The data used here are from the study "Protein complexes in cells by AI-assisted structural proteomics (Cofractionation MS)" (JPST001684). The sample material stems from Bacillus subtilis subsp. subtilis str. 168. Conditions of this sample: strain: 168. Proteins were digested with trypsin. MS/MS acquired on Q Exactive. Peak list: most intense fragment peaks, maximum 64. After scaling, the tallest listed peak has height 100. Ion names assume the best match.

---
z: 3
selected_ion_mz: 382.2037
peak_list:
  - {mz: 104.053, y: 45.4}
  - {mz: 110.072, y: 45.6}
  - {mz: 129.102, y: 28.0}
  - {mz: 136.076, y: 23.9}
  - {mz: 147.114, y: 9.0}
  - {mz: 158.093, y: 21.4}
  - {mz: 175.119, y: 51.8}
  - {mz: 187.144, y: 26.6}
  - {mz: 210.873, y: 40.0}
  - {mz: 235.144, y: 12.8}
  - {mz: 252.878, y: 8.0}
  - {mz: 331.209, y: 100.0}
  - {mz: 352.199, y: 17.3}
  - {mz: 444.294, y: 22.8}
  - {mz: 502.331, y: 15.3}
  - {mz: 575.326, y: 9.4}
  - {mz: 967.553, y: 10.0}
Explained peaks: 331.209 y3, 175.119 y1, 110.072 imm(H), 104.053 imm(M), 187.144 a2, 444.294 y4, 158.093 y1-NH3, 352.199 b3
Sequences that fit:
- TLHMSMLGVR - very high
Elemental formula: C48H85N15O13S2; Error: +0.0 ppm; Explained intensity: 68%; Bonds covered: 4 of 9; Organism: Bacillus subtilis; Neutral mass: 1143.589 Da; Order not shown by the fragments: T1-H3, M4-M6, G8-V9